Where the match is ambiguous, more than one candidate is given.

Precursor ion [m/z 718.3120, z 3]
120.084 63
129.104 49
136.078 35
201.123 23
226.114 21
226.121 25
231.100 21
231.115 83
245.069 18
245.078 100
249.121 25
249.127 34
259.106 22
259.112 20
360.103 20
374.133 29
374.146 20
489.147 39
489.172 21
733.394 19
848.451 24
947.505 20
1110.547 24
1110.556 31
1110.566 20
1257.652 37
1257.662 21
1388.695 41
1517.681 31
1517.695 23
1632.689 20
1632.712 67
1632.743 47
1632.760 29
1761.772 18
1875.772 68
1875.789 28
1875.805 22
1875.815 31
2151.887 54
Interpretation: EFDEDEMFYVDLDKKET - 99%
Calculated monoisotopic mass: 2151.9194 Da
Source protein: HLA class II histocompatibility antigen, DP alpha 1 chain (HLA-DPA1, P20036)
Measured neutral mass: 2151.914 Da
Residues the ladder does not order: E1-D3, D11-T17
Fragment ions: 1632.74 = y13+, 1388.70 = y11+, 489.15 = internal DEDE, 1257.65 = y10+, 136.08 = imm Y, 374.13 = b3-H2O+, 249.12 = a2+, 848.45 = y7+, 1517.70 = y12+, 259.11 = b2-H2O+, 231.10 = y2-H2O+, 947.51 = y8+, 360.10 = internal DED, 1110.57 = y9+, 1761.77 = y14+

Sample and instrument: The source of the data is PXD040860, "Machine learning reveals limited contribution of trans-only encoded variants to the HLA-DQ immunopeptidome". Species: Homo sapiens. The sample: run type: fraction series; strain: IHW09084; material: HLA-homozygous B lymphoblastoid cells; medium: RPMI with 15% fetal bovine serum and sodium pyruvate; extract: HLA-DQ-bound peptides (SPVL3 antibody affinity eluate); fraction: RP-HPLC fraction 23. No protease step here; the peptides were measured undigested. Instrument = TripleTOF 5600.